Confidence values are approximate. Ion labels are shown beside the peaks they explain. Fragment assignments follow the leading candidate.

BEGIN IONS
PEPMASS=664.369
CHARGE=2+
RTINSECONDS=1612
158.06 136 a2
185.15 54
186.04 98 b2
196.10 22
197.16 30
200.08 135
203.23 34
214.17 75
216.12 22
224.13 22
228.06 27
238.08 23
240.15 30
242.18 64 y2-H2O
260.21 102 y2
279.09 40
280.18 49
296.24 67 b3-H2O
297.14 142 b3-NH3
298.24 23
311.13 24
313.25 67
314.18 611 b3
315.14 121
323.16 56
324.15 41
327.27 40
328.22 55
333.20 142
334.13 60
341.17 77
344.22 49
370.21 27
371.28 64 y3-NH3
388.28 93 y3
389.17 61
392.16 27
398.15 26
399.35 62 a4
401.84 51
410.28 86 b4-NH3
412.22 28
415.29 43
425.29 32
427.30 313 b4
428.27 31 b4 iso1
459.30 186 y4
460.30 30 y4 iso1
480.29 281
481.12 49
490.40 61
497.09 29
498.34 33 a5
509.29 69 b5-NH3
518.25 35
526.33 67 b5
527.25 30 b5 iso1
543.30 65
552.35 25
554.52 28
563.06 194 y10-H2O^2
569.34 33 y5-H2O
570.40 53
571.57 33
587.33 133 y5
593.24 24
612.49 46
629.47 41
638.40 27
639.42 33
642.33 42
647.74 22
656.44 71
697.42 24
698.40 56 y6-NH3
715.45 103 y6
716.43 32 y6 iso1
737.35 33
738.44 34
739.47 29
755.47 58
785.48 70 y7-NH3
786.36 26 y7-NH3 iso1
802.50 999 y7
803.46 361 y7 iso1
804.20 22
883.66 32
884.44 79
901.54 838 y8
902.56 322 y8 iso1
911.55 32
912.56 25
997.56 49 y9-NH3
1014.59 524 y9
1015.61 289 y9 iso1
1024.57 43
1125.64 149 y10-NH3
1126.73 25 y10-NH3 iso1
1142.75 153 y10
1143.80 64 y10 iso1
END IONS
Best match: NAQLVSQQAQLK
Estimated probability: 0.99
Modified residues: none
Molecular formula: C56H98N18O19
Share of listed intensity explained: 69%
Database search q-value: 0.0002
Neutral mass: 1326.723 Da
Residues the ladder does not order: N1-A2, L11-K12

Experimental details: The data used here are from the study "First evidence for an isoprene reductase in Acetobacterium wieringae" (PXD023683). Sample conditions: organism: enrichment culture (Acetobacterium wieringae and Comamonas sp.); material: cells; medium: H2/bicarbonate minimal medium; treatment: no isoprene; time: 10 days. The peptides result from digestion with trypsin. MS/MS on Orbitrap Fusion Lumos, fragmentation by HCD. Expect fragment mass errors of up to 0.5 m/z.